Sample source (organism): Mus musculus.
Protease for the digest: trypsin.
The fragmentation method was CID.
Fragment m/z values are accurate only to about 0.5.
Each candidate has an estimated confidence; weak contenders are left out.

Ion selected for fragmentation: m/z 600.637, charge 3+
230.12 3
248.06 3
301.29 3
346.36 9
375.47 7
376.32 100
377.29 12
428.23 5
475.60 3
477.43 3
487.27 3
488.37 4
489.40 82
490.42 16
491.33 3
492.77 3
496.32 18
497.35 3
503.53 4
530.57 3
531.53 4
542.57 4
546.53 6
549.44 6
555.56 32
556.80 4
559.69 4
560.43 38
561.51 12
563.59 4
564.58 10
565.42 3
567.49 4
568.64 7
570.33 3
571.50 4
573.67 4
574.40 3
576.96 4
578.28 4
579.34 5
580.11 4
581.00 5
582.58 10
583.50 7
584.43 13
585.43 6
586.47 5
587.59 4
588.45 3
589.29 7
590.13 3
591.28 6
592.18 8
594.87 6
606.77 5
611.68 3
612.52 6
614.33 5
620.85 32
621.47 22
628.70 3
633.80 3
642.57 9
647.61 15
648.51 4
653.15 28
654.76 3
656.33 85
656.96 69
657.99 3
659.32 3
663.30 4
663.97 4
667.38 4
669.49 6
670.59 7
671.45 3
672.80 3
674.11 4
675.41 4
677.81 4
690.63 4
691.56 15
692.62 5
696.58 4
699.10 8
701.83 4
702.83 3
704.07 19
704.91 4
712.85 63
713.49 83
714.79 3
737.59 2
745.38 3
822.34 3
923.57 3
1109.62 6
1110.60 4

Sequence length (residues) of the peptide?
Length: 15 residues.

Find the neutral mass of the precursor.
Subtract 1.00728 from the m/z and multiply the result by 3: 1798.889 Da.

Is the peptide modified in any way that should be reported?
Yes, as follows: a TMT 6/10/11-plex tag on K15.

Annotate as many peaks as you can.
m/z 376.32: y1
m/z 489.40: y2
m/z 560.43: y3
m/z 691.56: y4
m/z 346.36: y4++
m/z 653.15: y10++
m/z 496.32: b5
m/z 555.56: b11++
m/z 620.85: b12++
m/z 656.33: b13++
m/z 712.85: b14++
m/z 647.61: b13-H2O++
m/z 704.07: b14-H2O++
m/z 377.29: y1 isotope
m/z 490.42: y2 isotope
m/z 497.35: b5 isotope
m/z 561.51: y3 isotope
m/z 692.62: y4 isotope

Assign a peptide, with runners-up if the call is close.
AGHMVPSDQGEMALK[+229.1629] [very high]